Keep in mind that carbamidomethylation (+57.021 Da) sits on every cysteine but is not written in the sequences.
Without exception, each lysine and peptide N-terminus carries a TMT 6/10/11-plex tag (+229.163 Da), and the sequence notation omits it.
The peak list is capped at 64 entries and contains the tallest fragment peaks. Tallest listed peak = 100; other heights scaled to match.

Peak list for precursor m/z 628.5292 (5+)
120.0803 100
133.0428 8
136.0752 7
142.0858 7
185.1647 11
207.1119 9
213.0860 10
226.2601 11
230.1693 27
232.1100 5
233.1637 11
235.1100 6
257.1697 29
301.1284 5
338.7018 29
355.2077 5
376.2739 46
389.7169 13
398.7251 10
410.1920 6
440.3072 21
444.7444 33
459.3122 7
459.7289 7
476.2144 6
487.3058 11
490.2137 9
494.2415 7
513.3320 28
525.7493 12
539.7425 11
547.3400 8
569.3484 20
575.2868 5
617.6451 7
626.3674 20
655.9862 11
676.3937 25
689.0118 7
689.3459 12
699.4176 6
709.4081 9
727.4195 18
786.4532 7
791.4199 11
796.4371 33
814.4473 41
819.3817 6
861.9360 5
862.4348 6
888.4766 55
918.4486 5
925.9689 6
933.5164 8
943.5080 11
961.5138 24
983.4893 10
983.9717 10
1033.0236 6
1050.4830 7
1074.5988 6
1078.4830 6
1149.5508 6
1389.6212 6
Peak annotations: 376.27 y1; 513.33 y2; 257.17 y2(2+); 676.39 y3; 338.70 y3(2+); 791.42 y4; 888.48 y5; 444.74 y5(2+); 861.94 y12(2+); 925.97 y13(2+); 617.65 y13(3+); 983.49 y14(2+); 655.99 y14(3+); 1033.02 y15(2+); 689.01 y15(3+); 440.31 b2; 569.35 b3; 626.37 b4; 727.42 b5; 814.45 b6; 961.51 b7; 1074.60 b8; 709.41 b5-H2O; 796.44 b6-H2O; 943.51 b7-H2O; 699.42 a5; 786.45 a6; 933.52 a7; 213.09 internal-PD; 301.13 internal-YH; 120.08 imm. F; 133.04 imm. C(cam); 136.08 imm. Y; 230.17 intact tag; 689.35 y15(3+) iso1; 862.43 y12(2+) iso1
Best hit: PLEGTSFIVDQANRPHCVPDYHK
Estimated confidence: 99%
Molecular formula: C134[13C]8H218N36[15N]2O40S; Share of listed intensity explained: 76%; Cleavages seen: 15 of 22; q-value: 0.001; Source protein: Zyxin (ZYX, Q15942); Location: 476-498; Precursor neutral mass: 3137.610 Da; Order not fixed by the main ion series: P1-L2, A12-V18

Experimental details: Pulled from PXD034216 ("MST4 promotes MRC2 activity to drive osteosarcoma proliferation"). The sample was sourced from Homo sapiens. Recorded for this sample: strain: SaOS-2; material: osteosarcoma cells; tmt mix: MST4 overexpression and empty vector control, three replicates each. Proteolytic enzyme: trypsin. Precursors were fragmented using HCD; instrument: Orbitrap Fusion.